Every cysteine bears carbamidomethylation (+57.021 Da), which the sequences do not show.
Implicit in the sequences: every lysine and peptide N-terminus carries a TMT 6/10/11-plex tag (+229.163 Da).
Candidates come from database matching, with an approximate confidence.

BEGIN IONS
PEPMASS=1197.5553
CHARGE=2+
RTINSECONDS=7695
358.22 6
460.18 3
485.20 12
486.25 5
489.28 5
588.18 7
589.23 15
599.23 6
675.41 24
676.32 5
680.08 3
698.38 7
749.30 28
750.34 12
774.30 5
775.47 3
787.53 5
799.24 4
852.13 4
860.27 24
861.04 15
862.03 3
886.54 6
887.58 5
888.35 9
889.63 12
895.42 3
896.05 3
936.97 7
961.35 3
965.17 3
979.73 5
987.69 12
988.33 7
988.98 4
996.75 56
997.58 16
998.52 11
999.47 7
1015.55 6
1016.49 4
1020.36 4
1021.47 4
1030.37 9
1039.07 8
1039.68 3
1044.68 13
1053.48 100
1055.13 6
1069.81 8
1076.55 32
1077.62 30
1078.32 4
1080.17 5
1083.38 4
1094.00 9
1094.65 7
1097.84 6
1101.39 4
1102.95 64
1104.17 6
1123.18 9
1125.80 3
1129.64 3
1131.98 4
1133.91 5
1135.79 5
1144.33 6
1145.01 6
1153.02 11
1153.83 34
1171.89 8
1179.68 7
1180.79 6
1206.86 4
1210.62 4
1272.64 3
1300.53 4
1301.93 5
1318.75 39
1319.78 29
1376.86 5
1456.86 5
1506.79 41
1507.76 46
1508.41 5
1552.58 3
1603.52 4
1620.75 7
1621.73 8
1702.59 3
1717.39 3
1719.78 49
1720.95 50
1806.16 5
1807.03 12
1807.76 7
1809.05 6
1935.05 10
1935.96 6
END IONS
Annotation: 675.41 [y7+], 774.30 [y8+], 888.35 [y9+], 1318.75 [y13+], 589.23 [b3+], 749.30 [b4+], 961.35 [b6+], 1506.79 [b11+], 1620.75 [b12+], 1719.78 [b13+], 1807.03 [b14+], 1935.05 [b15+], 1076.55 [y11+ or b7+], 676.32 [y7+ M+1], 750.34 [b4+ M+1], 1319.78 [y13+ M+1], 1507.76 [b11+ M+1], 1621.73 [b12+ M+1], 1720.95 [b13+ M+1], 1935.96 [b15+ M+1]
Proposed peptides:
  EETCPDDIEGMNVSQGIVTA (prob. 0.99)
Modifications: only the fixed ones; Calculated mass: 2393.0929 Da; Mass error: +1.3 ppm; Explained intensity: 37%; Backbone bonds with an ion: 9 of 19; Measured neutral mass: 2393.096 Da; Cleavage: one end was not made by the enzyme

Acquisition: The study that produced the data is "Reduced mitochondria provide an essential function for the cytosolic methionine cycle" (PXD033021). Sample organism: Paratrimastix pyriformis. Experimental condition: material: cells; tmt channels: differential centrifugation subcellular fractions (LOPIT). For digestion, trypsin was used. Acquired on Orbitrap Fusion with CID. Low-resolution MS/MS; allow 0.5 m/z on fragment masses.